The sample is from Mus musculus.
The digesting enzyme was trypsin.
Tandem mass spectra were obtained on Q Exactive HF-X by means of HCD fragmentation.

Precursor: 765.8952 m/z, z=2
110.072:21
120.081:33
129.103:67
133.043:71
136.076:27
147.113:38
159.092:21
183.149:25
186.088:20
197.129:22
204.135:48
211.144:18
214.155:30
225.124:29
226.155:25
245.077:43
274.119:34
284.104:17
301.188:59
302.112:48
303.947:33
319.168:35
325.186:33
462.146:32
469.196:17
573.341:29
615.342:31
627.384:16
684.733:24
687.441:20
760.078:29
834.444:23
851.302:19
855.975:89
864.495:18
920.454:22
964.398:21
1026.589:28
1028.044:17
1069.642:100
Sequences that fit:
1) DWC[+57.0215]PWVNITLVK (prob. 90%)
Modified residues: carbamidomethylation on C3 | Calculated monoisotopic mass: 1529.7701 Da | Intensity explained: 36% | Bond coverage: 4 of 11 | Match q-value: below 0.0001 | Protein: Zinc finger C3HC-type protein 1 (Zc3hc1, Q80YV2) | Residues whose order the peaks leave open: D1-W2, P4-V6, N7-V11
Fragment annotation: 1069.642 = y_9 | 133.043 = immonium C(cam) | 129.103 = y_1-H2O | 302.112 = b_2 | 147.113 = y_1 | 274.119 = a_2 | 462.146 = b_3 | 615.342 = y_10^2 | 159.092 = immonium W | 687.441 = y_6 | 284.104 = b_2-H2O